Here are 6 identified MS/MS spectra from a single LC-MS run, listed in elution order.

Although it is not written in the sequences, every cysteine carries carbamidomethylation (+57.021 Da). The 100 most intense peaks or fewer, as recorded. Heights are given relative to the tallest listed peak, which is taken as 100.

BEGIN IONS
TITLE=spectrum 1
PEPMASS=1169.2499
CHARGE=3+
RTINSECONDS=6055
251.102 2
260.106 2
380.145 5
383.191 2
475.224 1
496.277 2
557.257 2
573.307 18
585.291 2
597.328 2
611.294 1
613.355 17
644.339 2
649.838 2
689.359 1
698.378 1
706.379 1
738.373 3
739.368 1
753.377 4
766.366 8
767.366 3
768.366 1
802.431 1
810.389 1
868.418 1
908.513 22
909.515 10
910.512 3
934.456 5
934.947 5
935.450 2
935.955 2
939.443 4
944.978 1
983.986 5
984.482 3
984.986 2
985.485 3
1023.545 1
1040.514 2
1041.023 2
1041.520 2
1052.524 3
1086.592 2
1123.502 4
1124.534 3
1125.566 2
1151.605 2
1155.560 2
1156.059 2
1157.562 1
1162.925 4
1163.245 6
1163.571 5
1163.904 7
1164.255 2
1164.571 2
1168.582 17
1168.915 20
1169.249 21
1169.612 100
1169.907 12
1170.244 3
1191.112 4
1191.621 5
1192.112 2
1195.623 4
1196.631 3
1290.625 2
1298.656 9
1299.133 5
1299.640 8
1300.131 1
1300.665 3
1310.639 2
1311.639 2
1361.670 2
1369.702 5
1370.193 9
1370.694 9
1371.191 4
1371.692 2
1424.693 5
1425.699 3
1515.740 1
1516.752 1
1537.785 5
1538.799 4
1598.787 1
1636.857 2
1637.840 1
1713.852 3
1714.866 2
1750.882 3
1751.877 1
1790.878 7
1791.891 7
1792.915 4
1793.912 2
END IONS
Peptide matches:
* CVLGAQHPEMPPVVTHNVLNDATDPILCHIR isolated at M+2 | 99%
What each peak is: 585.29 = y4; 698.38 = y5; 908.51 = y7; 1023.55 = y8; 1195.62 = y10; 1310.64 = y11; 1424.69 = y12; 1537.79 = y13; 1636.86 = y14; 1750.88 = y15; 1191.11 = y21++; 1369.70 = y24++; 260.11 = b2; 766.37 = b7; 1123.50 = b10; 1515.74 = b14; 934.46 = b17++; 983.99 = b18++; 1040.51 = b19++; 611.29 = b6-H2O; 1598.79 = b15-H2O; 868.42 = b16-H2O++; 738.37 = a7; 1162.93 = parent-NH3+++; 1168.58 = parent+++; 767.37 = b7 isotope; 768.37 = b7 2nd isotope; 909.52 = y7 isotope; 910.51 = y7 2nd isotope; 984.48 = b18++ isotope; 984.99 = b18++ 2nd isotope; 985.49 = b18++ 3rd isotope; 1041.02 = b19++ isotope; 1041.52 = b19++ 2nd isotope; 1168.92 = parent+++ isotope; 1169.25 = parent+++ 2nd isotope; 1191.62 = y21++ isotope; 1196.63 = y10 isotope; 1311.64 = y11 isotope; 1370.19 = y24++ isotope; 1370.69 = y24++ 2nd isotope; 1371.19 = y24++ 3rd isotope; 1425.70 = y12 isotope; 1516.75 = b14 isotope; 1538.80 = y13 isotope; 1751.88 = y15 isotope

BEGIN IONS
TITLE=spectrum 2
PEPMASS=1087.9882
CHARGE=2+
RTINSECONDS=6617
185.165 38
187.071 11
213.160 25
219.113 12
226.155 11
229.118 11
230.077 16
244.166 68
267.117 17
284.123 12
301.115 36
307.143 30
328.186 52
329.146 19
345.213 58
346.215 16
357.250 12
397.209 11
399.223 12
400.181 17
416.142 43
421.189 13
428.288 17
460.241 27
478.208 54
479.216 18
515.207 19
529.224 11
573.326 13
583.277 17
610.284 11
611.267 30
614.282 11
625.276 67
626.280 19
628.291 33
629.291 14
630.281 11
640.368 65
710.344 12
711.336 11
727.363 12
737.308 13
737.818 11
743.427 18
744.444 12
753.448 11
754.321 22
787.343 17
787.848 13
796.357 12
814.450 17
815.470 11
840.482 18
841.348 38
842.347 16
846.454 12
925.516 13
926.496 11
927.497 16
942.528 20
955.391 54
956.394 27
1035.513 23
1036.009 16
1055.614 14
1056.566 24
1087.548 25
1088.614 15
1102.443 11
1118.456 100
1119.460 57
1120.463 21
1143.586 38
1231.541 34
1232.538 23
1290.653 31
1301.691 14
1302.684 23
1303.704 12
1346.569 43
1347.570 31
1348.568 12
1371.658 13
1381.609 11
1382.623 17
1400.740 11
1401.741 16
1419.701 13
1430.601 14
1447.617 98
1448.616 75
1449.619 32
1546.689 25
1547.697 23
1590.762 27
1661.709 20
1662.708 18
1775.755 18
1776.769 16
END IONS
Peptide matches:
* VLDANDVTDIYNSEFGNCK isolated at M+1 | 99%
What each peak is: 307.14 = y2; 421.19 = y3; 478.21 = y4; 625.28 = y5; 754.32 = y6; 841.35 = y7; 955.39 = y8; 1118.46 = y9; 1231.54 = y10; 1346.57 = y11; 1447.62 = y12; 1546.69 = y13; 1661.71 = y14; 1775.76 = y15; 213.16 = b2; 328.19 = b3; 399.22 = b4; 628.29 = b6; 727.36 = b7; 1430.60 = y12-NH3; 610.28 = b6-H2O; 611.27 = b6-NH3; 185.17 = a2; 187.07 = internal-DA; 229.12 = internal-LD; 230.08 = internal-ND; 301.12 = internal-DAN; 329.15 = internal-NDV; 400.18 = internal-ANDV; 416.14 = internal-DAND; 479.22 = y4 isotope; 626.28 = y5 isotope; 629.29 = b6 isotope; 842.35 = y7 isotope; 956.39 = y8 isotope; 1119.46 = y9 isotope; 1120.46 = y9 2nd isotope; 1232.54 = y10 isotope; 1347.57 = y11 isotope; 1348.57 = y11 2nd isotope; 1448.62 = y12 isotope; 1449.62 = y12 2nd isotope; 1547.70 = y13 isotope; 1662.71 = y14 isotope; 1776.77 = y15 isotope

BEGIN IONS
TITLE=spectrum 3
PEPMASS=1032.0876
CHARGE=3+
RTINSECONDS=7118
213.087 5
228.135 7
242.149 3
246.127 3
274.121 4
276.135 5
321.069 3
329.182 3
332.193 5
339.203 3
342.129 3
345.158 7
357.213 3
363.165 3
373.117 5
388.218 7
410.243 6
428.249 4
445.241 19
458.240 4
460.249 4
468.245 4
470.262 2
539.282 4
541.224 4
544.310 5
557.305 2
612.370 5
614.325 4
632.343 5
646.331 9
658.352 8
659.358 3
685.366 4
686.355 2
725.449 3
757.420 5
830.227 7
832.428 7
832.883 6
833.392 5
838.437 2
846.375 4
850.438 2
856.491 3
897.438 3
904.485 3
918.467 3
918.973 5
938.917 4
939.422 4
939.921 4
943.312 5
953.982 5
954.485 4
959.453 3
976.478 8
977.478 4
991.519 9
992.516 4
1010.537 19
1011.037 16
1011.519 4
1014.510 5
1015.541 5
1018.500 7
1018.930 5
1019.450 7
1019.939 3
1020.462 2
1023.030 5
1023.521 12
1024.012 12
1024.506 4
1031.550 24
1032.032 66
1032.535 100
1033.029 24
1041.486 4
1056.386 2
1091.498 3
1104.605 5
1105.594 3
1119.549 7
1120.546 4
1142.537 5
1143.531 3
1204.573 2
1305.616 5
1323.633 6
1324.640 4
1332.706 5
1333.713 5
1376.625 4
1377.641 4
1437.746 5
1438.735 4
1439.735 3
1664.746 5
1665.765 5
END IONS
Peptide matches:
* CCSCFDIICPDPDEGFTGESVWQGQK isolated at M+2 | 99%
What each peak is: 332.19 = y3; 460.25 = y4; 646.33 = y5; 832.43 = y7; 1018.50 = y9; 1119.55 = y10; 1323.63 = y12; 1664.75 = y15; 832.88 = y15++; 938.92 = y17++; 1018.93 = y18++; 321.07 = b2; 830.23 = b6; 943.31 = b7; 1056.39 = b8; 1305.62 = y12-H2O; 342.13 = internal-PDE; 363.17 = internal-GFTG; 373.12 = internal-CPD; 833.39 = y15++ isotope; 939.42 = y17++ isotope; 939.92 = y17++ 2nd isotope; 1120.55 = y10 isotope; 1324.64 = y12 isotope

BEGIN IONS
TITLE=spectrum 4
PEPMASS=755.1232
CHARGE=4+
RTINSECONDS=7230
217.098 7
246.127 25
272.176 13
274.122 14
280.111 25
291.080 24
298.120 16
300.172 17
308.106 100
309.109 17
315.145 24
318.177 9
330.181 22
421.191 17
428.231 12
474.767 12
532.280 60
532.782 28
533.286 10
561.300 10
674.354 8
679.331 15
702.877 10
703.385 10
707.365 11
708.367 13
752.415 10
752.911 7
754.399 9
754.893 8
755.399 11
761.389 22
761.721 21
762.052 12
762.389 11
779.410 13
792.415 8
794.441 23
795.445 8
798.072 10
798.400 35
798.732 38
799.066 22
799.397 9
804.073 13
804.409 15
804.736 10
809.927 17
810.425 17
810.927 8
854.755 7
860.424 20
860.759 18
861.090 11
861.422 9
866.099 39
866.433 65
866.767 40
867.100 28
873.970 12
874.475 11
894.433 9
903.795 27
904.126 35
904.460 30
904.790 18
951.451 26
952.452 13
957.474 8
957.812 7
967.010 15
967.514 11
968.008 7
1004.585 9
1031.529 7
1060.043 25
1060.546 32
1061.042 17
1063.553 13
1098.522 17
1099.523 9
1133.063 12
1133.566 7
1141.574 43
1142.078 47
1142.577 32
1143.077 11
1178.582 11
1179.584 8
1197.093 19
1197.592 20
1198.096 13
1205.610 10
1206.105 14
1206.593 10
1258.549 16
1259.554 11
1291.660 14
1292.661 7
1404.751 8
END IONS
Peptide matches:
* FCIWQYGEWKDVIIDDRLPTYNGK isolated at M+1 | 99%
What each peak is: 318.18 = y3; 792.42 = y7; 474.77 = y8++; 1063.55 = y9; 532.28 = y9++; 1178.58 = y10; 1291.66 = y11; 1404.75 = y12; 702.88 = y12++; 752.42 = y13++; 809.93 = y14++; 873.97 = y15++; 967.01 = y16++; 1031.53 = y17++; 1060.04 = y18++; 1141.57 = y19++; 761.39 = y19+++; 1205.61 = y20++; 804.07 = y20+++; 866.10 = y21+++; 903.80 = y22+++; 308.11 = b2; 421.19 = b3; 1133.06 = y19-NH3++; 1197.09 = y20-NH3++; 280.11 = a2; 246.13 = internal-CI-CO; 272.18 = internal-IW-CO; 274.12 = internal-CI; 300.17 = internal-IW; 315.15 = internal-WQ; 428.23 = internal-IWQ; 309.11 = b2 isotope; 532.78 = y9++ isotope; 533.29 = y9++ 2nd isotope; 703.39 = y12++ isotope; 752.91 = y13++ isotope; 761.72 = y19+++ isotope; 762.05 = y19+++ 2nd isotope; 762.39 = y19+++ 3rd isotope; 804.41 = y20+++ isotope; 804.74 = y20+++ 2nd isotope; 810.43 = y14++ isotope; 810.93 = y14++ 2nd isotope; 866.43 = y21+++ isotope; 866.77 = y21+++ 2nd isotope; 867.10 = y21+++ 3rd isotope; 874.48 = y15++ isotope; 904.13 = y22+++ isotope; 904.46 = y22+++ 2nd isotope; 904.79 = y22+++ 3rd isotope; 967.51 = y16++ isotope; 968.01 = y16++ 2nd isotope; 1060.55 = y18++ isotope; 1061.04 = y18++ 2nd isotope; 1133.57 = y19-NH3++ isotope; 1142.08 = y19++ isotope; 1142.58 = y19++ 2nd isotope; 1143.08 = y19++ 3rd isotope; 1179.58 = y10 isotope; 1197.59 = y20-NH3++ isotope; 1198.10 = y20-NH3++ 2nd isotope; 1206.11 = y20++ isotope; 1292.66 = y11 isotope

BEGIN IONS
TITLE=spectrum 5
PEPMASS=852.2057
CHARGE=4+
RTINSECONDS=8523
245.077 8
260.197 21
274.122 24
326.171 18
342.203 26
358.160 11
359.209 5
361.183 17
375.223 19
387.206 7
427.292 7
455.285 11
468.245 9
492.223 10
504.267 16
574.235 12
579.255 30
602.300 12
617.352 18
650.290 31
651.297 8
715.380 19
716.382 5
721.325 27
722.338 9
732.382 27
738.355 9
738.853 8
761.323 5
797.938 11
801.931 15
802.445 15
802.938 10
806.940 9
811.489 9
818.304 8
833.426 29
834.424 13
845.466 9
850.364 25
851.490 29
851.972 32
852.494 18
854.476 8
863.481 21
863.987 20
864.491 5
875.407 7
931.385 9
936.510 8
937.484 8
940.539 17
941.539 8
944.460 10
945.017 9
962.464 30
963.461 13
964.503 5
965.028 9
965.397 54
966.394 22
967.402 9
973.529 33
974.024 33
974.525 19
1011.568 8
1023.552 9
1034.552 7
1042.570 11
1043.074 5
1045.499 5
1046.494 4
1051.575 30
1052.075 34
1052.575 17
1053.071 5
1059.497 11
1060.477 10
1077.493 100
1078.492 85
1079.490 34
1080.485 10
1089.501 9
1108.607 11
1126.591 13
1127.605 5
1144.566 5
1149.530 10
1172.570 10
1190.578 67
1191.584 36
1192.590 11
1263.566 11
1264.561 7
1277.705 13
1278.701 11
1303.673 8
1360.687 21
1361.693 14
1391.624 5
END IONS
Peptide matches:
* LDLIKDLEADKVASTLYGVGILDETDLEDIK isolated at M+1 | 99%
What each peak is: 260.20 = y2; 375.22 = y3; 504.27 = y4; 617.35 = y5; 732.38 = y6; 833.43 = y7; 962.46 = y8; 1077.49 = y9; 1190.58 = y10; 1303.67 = y11; 1360.69 = y12; 342.20 = b3; 455.29 = b4; 811.49 = b7; 940.54 = b8; 1011.57 = b9; 1126.59 = b10; 806.94 = b15++; 863.48 = b16++; 945.02 = b17++; 973.53 = b18++; 1051.58 = b20++; 944.46 = y8-H2O; 1059.50 = y9-H2O; 1060.48 = y9-NH3; 1172.57 = y10-H2O; 1108.61 = b10-H2O; 797.94 = b15-H2O++; 854.48 = b16-H2O++; 936.51 = b17-NH3++; 965.03 = b18-NH3++; 1042.57 = b20-H2O++; 1277.71 = b24-H2O++; 427.29 = a4; 245.08 = internal-DE; 358.16 = internal-DLE; 834.42 = y7 isotope; 863.99 = b16++ isotope; 864.49 = b16++ 2nd isotope; 941.54 = b8 isotope; 963.46 = y8 isotope; 974.02 = b18++ isotope; 974.53 = b18++ 2nd isotope; 1043.07 = b20-H2O++ isotope; 1052.08 = b20++ isotope; 1052.58 = b20++ 2nd isotope; 1053.07 = b20++ 3rd isotope; 1078.49 = y9 isotope; 1079.49 = y9 2nd isotope; 1080.49 = y9 3rd isotope; 1191.58 = y10 isotope; 1192.59 = y10 2nd isotope; 1361.69 = y12 isotope

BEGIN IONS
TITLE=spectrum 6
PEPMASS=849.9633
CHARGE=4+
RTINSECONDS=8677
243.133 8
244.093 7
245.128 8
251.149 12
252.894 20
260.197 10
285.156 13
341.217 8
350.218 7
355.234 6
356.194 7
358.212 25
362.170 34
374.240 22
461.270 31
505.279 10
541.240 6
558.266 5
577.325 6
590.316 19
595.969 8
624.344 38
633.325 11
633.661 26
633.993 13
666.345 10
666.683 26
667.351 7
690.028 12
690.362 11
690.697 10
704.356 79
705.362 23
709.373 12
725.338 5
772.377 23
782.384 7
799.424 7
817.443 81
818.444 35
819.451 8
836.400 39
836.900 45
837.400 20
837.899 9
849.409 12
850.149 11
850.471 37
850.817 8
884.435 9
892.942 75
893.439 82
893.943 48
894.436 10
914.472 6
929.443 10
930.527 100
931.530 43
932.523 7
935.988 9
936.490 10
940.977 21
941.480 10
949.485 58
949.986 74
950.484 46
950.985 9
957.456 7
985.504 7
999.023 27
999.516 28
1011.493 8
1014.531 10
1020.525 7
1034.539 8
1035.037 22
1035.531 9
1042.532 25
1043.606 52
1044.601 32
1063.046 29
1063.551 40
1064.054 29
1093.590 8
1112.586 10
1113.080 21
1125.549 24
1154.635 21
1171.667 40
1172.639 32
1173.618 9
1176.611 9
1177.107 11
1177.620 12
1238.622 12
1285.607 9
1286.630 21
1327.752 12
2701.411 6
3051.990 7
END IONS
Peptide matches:
* HLVNSSGSFLENKEELIVAGVQILLNESNLK isolated at M+2 | 99%
What each peak is: 260.20 = y2; 374.24 = y3; 461.27 = y4; 590.32 = y5; 704.36 = y6; 817.44 = y7; 930.53 = y8; 1043.61 = y9; 1171.67 = y10; 1327.75 = y12; 251.15 = b2; 350.22 = b3; 782.38 = b8; 929.44 = b9; 1042.53 = b10; 1285.61 = b12; 836.40 = b15++; 892.94 = b16++; 949.49 = b17++; 633.33 = b17+++; 999.02 = b18++; 666.35 = b18+++; 1034.54 = b19++; 690.03 = b19+++; 1063.05 = b20++; 1112.59 = b21++; 1176.61 = b22++; 799.42 = y7-H2O; 1154.64 = y10-NH3; 577.33 = y10-H2O++; 884.44 = b16-NH3++; 940.98 = b17-NH3++; 1014.53 = a10; 243.13 = internal-LE; 244.09 = internal-EN; 285.16 = internal-GVQ; 341.22 = internal-VQI; 355.23 = internal-QIL; 356.19 = internal-AGVQ; 633.66 = b17+++ isotope; 633.99 = b17+++ 2nd isotope; 666.68 = b18+++ isotope; 690.36 = b19+++ isotope; 690.70 = b19+++ 2nd isotope; 705.36 = y6 isotope; 818.44 = y7 isotope; 819.45 = y7 2nd isotope; 836.90 = b15++ isotope; 837.40 = b15++ 2nd isotope; 837.90 = b15++ 3rd isotope; 893.44 = b16++ isotope; 893.94 = b16++ 2nd isotope; 931.53 = y8 isotope; 941.48 = b17-NH3++ isotope; 949.99 = b17++ isotope; 950.48 = b17++ 2nd isotope; 950.99 = b17++ 3rd isotope; 1035.04 = b19++ isotope; 1035.53 = b19++ 2nd isotope; 1044.60 = y9 isotope; 1063.55 = b20++ isotope; 1064.05 = b20++ 2nd isotope; 1113.08 = b21++ isotope; 1177.11 = b22++ isotope

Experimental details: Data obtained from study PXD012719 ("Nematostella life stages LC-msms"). Source species: Nematostella vectensis. Digestion was done with trypsin. Spectra were acquired by HCD fragmentation; the instrument was Q Exactive.